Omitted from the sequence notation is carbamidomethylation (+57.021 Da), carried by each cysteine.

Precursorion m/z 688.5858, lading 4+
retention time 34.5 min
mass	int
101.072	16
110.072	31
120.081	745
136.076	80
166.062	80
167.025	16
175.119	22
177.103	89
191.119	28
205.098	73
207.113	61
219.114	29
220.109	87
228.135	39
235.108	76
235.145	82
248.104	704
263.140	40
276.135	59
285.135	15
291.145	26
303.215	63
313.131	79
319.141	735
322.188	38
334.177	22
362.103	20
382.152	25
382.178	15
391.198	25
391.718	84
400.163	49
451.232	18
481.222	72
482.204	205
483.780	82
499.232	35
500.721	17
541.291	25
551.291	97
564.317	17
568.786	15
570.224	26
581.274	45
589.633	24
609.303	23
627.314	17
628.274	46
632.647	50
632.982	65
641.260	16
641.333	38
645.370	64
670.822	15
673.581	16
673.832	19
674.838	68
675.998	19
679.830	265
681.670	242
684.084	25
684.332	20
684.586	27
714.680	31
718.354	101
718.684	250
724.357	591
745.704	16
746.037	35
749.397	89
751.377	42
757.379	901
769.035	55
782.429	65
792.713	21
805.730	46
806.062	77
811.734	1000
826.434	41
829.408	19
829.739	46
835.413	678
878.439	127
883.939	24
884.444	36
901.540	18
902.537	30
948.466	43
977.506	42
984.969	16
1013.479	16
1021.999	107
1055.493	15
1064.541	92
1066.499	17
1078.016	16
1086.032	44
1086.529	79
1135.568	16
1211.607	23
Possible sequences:
1) [+43.0058]-GFAYVQFEDVRDAEDALHNLDRK - 0.99
Elemental formula: C120H179N35O40
Theoretical neutral mass: 2750.3049 Da
Error: +3.4 ppm
Intensity explained: 76%
Bond coverage: 15 of 22
Measured neutral mass: 2750.314 Da
Residues whose order the peaks leave open: V10-D12, A13-E14, A16-L17, N19-D21, R22-K23
Fragment assignments:
101.07,imm(Q)
110.07,imm(H)
120.08,imm(F)
136.08,imm(Y)
191.12,internal-FA-CO
207.11,internal-AY-CO
219.11,internal-FA
220.11,a2
228.14,internal-VQ
235.11,internal-AY
235.15,internal-YV-CO
248.10,b2
263.14,internal-YV
276.14,internal-QF
291.15,a3
303.22,y2
319.14,b3
322.19,internal-ALH
334.18,internal-AYV
382.18,internal-FAY
391.20,internal-YVQ
391.72,y6++
482.20,b4
483.78,y8++
541.29,y9++
551.29,y14+++
581.27,b5
589.63,y15+++
632.65,y16+++
632.98,y16+++ isotope
641.33,y11++
645.37,y5
681.67,y17+++
684.08,parent-H2O++++
684.33,parent-NH3++++
684.59,parent-NH3++++ isotope
724.36,y18+++
757.38,y19+++
782.43,y6
811.73,y20+++
826.43,y14++
835.41,y21+++
883.94,y15++
884.44,y22+++
948.47,y16++
1022.00,y17++
1086.03,y18++
1086.53,y18++ isotope
1135.57,y19++

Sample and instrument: Taxon: Homo sapiens. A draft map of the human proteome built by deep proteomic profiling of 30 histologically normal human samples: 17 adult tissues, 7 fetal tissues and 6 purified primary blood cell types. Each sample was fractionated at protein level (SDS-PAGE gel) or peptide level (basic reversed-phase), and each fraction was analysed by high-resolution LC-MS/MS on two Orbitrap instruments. Experimental condition: clinical group: histologically normal; time: fetal; material: ovary; extract: basic reversed-phase peptide fractionation; method: basic reversed-phase fractionation, LTQ Orbitrap Velos; fraction: 11. The protease used was trypsin. Fragmentation = HCD.